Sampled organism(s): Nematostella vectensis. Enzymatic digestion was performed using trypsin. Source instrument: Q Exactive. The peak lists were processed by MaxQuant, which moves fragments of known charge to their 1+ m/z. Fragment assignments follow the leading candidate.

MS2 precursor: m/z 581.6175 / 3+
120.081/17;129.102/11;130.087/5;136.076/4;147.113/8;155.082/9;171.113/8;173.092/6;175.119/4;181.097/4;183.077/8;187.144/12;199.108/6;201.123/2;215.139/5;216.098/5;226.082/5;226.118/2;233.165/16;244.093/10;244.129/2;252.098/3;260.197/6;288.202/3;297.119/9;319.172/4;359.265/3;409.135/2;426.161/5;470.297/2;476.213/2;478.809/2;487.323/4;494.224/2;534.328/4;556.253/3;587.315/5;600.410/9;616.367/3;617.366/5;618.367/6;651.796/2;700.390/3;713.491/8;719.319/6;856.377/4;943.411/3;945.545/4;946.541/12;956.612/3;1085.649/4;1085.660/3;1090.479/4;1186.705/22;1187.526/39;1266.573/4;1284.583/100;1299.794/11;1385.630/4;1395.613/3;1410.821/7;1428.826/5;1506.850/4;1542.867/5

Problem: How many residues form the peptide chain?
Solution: 14 residues in total.

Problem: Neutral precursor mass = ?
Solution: 1741.831 Da, which is the difference m/z − 1.00728 multiplied by 3.

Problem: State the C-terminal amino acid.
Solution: Arginine (R)

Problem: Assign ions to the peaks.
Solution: 120.081 is imm F; 136.076 is imm Y; 171.113 is internal-PT-CO; 175.119 is y1; 181.097 is internal-PT-H2O; 199.108 is internal-PT; 233.165 is a2; 556.253 is y4; 719.319 is y5; 856.377 is y6; 943.411 is y7; 1090.479 is y8; 1187.526 is y9; 1266.573 is y10-H2O; 1284.583 is y10; 1385.630 is y11

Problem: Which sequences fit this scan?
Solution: FIPTPPFSHYMYSR (99%)

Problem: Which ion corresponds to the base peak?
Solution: You are looking at y10 at m/z 1284.583, which corresponds to the last 10 residues (PPFSHYMYSR), charge 1+.

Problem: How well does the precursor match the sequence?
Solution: The calculated m/z comes out at 581.6168, for an error of +1.2 ppm.

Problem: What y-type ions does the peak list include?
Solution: y1, y4, y5, y6, y7, y8, y9, y10 and y11.